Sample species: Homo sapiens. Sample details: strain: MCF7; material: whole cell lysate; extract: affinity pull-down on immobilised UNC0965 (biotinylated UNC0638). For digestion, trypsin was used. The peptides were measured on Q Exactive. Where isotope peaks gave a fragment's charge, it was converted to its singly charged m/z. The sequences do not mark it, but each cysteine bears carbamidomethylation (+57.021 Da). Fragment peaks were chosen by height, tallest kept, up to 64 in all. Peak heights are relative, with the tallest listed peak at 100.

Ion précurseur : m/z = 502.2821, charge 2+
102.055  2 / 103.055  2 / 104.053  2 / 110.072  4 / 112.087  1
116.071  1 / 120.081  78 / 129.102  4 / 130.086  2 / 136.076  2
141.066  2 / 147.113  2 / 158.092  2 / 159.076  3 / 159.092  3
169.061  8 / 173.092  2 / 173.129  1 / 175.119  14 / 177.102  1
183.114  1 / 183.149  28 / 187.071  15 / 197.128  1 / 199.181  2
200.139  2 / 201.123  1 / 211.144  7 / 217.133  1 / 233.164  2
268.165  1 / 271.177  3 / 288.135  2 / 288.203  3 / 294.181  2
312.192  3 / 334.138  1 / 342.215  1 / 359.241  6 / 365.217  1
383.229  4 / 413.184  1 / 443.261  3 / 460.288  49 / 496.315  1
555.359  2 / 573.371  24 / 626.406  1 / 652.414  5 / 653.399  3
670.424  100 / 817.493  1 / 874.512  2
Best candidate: EGFPITALR - 65% or EGFPITAIR - 30%
I/L variants: identical fragment masses.
Precursor neutral mass: 1002.550 Da
Peak identities (best match): a1 = 102.06; immonium R-NH3 = 112.09; immonium F = 120.08; y1-NH3 = 158.09; a2 = 159.08; b2-H2O = 169.06; int. TA = 173.09; y1 = 175.12; int. PI-CO = 183.15; b2 = 187.07; int. PI = 211.14; y2-NH3 = 271.18; y2 = 288.20; int. PIT-H2O = 294.18; int. PIT = 312.19; b3 = 334.14; y3-NH3 = 342.22; y3 = 359.24; int. PITA = 383.23; b4-H2O = 413.18; y4-NH3 = 443.26; y4 = 460.29; int. PITAL = 496.32; y5-H2O = 555.36; y5 = 573.37; y6-H2O = 652.41; y6-NH3 = 653.40; y6 = 670.42; y7 = 817.49; y8 = 874.51